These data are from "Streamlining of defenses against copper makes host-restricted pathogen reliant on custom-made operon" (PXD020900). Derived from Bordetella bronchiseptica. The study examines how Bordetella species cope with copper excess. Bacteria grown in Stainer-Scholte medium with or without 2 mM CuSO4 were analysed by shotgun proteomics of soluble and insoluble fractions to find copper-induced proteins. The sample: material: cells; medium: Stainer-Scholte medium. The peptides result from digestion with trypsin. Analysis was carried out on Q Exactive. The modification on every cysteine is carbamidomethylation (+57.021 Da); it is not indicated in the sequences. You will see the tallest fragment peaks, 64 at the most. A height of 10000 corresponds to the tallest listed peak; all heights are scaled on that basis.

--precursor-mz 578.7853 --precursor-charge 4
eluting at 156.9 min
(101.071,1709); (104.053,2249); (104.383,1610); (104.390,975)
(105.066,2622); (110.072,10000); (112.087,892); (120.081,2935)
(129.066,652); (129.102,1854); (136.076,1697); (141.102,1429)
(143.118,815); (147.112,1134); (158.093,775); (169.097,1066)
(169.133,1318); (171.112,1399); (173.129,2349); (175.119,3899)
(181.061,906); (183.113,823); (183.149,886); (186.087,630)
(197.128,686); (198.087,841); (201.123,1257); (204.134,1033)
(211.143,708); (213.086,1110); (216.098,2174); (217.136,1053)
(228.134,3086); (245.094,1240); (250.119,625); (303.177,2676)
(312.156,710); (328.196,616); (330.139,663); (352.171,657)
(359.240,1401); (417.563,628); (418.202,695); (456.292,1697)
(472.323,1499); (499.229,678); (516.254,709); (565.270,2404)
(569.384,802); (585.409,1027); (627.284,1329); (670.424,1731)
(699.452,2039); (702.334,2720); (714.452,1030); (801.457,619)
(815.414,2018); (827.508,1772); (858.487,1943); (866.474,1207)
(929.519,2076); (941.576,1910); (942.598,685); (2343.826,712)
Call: APMM(ox)SIHTVAAGGGSILHFDGAR
P(correct): 45%
Other possibilities: APM(ox)MSIHTVAAGGGSILHFDGAR (confidence 45%)
The peaks do not settle the modification site.
Protein: Hydantoinase B/oxoprolinase (L490_2794, A0ABR4RJK1)
Location: 311-333
Identified fragments (top candidate):
ion	m/z
imm. H	110.072
y1	175.119
imm. F	120.081
y6	702.334
y3	303.177
y5	565.270
imm. M	104.053
y7	815.414
a2	141.102
b2	169.097
imm. R-NH3	112.087
y1-NH3	158.093
y4	418.202
AGG internal	186.087